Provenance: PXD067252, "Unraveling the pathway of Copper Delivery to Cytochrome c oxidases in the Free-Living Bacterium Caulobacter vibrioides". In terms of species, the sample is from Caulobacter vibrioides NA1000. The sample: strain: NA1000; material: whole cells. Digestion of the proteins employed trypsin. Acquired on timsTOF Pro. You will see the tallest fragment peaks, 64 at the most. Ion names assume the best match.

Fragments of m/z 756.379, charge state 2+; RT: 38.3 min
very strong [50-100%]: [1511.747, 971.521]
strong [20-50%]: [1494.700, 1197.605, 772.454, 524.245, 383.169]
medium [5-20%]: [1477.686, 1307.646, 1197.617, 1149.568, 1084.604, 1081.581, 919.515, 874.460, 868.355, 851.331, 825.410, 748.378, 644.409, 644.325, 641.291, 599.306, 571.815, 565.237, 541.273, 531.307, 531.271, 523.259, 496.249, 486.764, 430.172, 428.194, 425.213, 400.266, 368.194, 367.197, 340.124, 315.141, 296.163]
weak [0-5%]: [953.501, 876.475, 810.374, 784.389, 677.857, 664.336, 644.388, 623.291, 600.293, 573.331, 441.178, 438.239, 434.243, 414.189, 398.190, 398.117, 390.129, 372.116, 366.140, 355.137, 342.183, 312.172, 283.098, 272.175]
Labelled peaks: 1511.747 [prec]; 772.454 [y6]; 1197.605 [y9]; 430.172 [b3]; 919.515 [y7]; 531.307 [y4]; 599.306 [y9++]; 400.266 [y3]; 868.355 [b6]; 315.141 [b2]; 1307.646 [y10-H2O]; 851.331 [b6-NH3]; 272.175 [y2]; 644.388 [y5]
Candidates: {"WQDYFQLMKPR": "firm"}
Elemental formula: C71H102N18O17S
Backbone bonds with an ion: 8 of 10
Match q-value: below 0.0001
Organism: Caulobacter vibrioides
Order not shown by the fragments: W1-Q2, P10-R11